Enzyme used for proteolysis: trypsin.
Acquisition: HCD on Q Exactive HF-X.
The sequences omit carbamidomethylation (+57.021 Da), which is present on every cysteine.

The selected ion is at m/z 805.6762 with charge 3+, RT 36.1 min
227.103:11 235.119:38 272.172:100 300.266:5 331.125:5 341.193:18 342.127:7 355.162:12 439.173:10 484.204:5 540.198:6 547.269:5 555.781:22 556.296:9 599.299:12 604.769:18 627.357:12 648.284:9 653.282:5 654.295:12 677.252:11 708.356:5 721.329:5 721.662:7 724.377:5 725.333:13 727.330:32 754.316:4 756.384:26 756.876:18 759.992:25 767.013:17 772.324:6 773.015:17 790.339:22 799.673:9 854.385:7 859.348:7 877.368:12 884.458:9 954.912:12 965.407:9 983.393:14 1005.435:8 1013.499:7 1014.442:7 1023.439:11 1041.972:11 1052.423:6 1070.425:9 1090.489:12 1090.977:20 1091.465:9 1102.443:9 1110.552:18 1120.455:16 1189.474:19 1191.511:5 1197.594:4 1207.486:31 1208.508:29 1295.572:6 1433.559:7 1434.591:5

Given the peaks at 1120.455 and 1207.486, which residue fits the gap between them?
Gap 87.031: serine (S), residue mass 87.032.

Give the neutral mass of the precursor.
2414.007 Da [(m/z − 1.00728) × 3].

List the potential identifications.
HPPDDDLSQDSPEQEASKS[+79.9663]PR - confident, 99%

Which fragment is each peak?
int. PE = 227.103, b2 = 235.119, y2 = 272.172, int. SQD = 331.125, y3-H3PO4 = 341.193, int. PEQ = 355.162, y3 = 439.173, int. PEQE = 484.204, y10-H3PO4++ = 555.781, y11-H3PO4++ = 599.299, y10++ = 604.769, y6-H3PO4 = 627.357, y11++ = 648.284, int. PPDDDL = 653.282, y5 = 654.295, b6 = 677.252, y6 = 725.333, y20+++ = 759.992, b7-H2O = 772.324, prec-H3PO4+++ = 773.015, b7 = 790.339, prec-H2O+++ = 799.673, y7 = 854.385, b8-H2O = 859.348, b8 = 877.368, y8-H3PO4 = 884.458, y8-NH3 = 965.407, b9 = 1005.435, y9-H3PO4 = 1013.499, b19-H3PO4++ = 1023.439, y19-H3PO4++ = 1041.972, y20-H3PO4++ = 1090.489, b10-H2O = 1102.443, y10-H3PO4 = 1110.552, b10 = 1120.455, b11-H2O = 1189.474, y10-NH3 = 1191.511, y11-H3PO4 = 1197.594, b11 = 1207.486, y11 = 1295.572